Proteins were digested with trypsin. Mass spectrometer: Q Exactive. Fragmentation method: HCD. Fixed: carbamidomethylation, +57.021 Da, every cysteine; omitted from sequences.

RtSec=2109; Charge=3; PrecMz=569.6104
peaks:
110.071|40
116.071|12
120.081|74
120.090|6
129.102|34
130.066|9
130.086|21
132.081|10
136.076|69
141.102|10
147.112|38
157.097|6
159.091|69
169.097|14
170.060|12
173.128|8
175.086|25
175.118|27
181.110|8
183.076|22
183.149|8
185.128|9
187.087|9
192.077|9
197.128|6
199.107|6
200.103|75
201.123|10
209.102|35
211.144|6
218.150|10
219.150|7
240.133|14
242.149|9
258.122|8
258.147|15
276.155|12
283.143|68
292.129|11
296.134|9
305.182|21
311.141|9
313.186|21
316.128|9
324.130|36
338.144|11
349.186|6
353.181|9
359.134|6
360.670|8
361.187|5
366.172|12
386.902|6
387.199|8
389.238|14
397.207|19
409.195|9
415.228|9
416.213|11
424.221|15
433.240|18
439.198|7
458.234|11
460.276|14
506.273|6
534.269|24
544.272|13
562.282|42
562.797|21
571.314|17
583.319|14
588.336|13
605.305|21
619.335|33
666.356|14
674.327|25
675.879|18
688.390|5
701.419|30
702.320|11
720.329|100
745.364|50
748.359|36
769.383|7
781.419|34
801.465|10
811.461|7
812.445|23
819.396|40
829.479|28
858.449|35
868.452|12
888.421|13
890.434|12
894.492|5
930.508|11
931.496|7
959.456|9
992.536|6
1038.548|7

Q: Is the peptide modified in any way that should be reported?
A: Yes, report deamidation on N1.

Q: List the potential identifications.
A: N(+0.98)AHPIADPAAWEQSAK
Confidence: 98%

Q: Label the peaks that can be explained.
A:
  110.07 immonium H
  129.10 y(1)-H2O
  130.09 y(1)-NH3
  147.11 y(1)
  159.09 immonium W
  201.12 y(2)-NH3
  218.15 y(2)
  240.13 internal-PAA
  296.13 a(3)
  305.18 y(3)
  324.13 b(3)
  360.67 b(7) 2+
  366.17 y(6)-NH3 2+
  397.21 internal-PIAD
  409.20 b(8) 2+
  415.23 y(4)-H2O
  416.21 y(4)-NH3
  433.24 y(4)
  506.27 a(5)
  534.27 b(5)
  544.27 y(5)-H2O
  562.28 y(5)
  605.31 b(6)
  702.32 b(7)-H2O
  720.33 b(7)
  748.36 y(6)
  819.40 y(7)
  888.42 b(9)
  890.43 y(8)
  959.46 b(10)

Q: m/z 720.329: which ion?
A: The peak at m/z 720.329 is b(7): the first 7 residues (NAHPIAD), charge 1+.

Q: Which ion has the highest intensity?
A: m/z 720.329 is identified as b(7), representing the first 7 residues (NAHPIAD), charge 1+.